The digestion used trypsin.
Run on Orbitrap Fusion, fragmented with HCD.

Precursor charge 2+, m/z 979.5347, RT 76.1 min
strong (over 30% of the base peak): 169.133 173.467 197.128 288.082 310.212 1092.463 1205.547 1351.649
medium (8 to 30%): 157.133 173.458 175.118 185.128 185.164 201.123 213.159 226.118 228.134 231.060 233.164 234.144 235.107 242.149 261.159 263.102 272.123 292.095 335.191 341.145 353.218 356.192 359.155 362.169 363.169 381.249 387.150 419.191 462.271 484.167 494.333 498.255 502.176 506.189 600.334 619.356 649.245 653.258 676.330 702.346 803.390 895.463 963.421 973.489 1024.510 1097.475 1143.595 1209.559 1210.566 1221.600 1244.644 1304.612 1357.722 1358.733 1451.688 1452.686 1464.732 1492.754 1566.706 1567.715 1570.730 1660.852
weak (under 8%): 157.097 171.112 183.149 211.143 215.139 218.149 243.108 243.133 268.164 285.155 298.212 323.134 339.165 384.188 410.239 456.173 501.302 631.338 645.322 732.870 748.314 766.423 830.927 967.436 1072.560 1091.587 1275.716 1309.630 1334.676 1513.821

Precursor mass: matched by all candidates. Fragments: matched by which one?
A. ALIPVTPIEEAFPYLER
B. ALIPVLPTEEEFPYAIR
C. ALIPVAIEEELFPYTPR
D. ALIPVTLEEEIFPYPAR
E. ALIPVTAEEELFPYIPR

Answer B: ALIPVLPTEEEFPYAIR. Ion matches (b and y): 10 for A, 14 for B, 8 for C, 8 for D and 8 for E.

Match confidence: 0.99
Ion assignments: {"157.133": "a2", "175.118": "y1", "185.128": "b2", "298.212": "b3", "494.333": "b5", "619.356": "y5", "676.330": "y11(2+)", "732.870": "y12(2+)", "766.423": "y6", "830.927": "y14(2+)", "895.463": "y7", "1024.510": "y8", "1351.649": "y11", "1464.732": "y12", "1660.852": "y14"}
Looks chimeric with: FLGQGVLTAVENVNGEIAK/2 at m/z 980.03, with y2 218.149, b2 261.159, y6 631.338, y9 973.489, y10 1072.560, y11 1143.595, y12 1244.644, y13 1357.722, y15 1513.821